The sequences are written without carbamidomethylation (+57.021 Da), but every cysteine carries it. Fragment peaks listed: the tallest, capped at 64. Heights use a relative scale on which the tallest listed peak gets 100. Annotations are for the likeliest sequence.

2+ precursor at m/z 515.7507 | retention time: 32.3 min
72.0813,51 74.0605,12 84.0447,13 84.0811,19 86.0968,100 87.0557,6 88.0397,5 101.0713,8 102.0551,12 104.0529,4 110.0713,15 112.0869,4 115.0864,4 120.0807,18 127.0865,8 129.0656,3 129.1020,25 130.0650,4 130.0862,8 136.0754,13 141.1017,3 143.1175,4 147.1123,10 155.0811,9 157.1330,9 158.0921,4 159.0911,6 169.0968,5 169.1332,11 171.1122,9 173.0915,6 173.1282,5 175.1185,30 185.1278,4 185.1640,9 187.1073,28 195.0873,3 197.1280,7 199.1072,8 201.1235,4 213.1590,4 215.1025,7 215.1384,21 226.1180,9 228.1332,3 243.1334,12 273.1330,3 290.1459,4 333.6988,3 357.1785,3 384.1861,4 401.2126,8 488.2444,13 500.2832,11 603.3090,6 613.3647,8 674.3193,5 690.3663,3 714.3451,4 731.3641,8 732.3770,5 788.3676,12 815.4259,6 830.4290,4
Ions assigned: 84.0447 (Imm-E-H2O), 86.0968 (Imm-L/I), 87.0557 (Imm-N), 102.0551 (Imm-E), 112.0869 (Imm-R-NH3), 158.0921 (y1-NH3), 159.0911 (Imm-W), 175.1185 (y1), 215.1384 (a2), 243.1334 (b2), 357.1785 (b3), 384.1861 (y3-NH3), 401.2126 (y3), 488.2444 (y4), 674.3193 (y5), 788.3676 (y6)
Peptide candidates:
* LENWSPER: 0.99
Modified residues: none
Monoisotopic mass: 1029.4880 Da
Bond coverage: 5 of 7
Measured neutral mass: 1029.487 Da

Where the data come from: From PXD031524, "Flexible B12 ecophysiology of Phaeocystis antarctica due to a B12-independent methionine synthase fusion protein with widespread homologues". Sample from Phaeocystis antarctica. Proteolysis: trypsin. Mass spectrometer used: Q Exactive.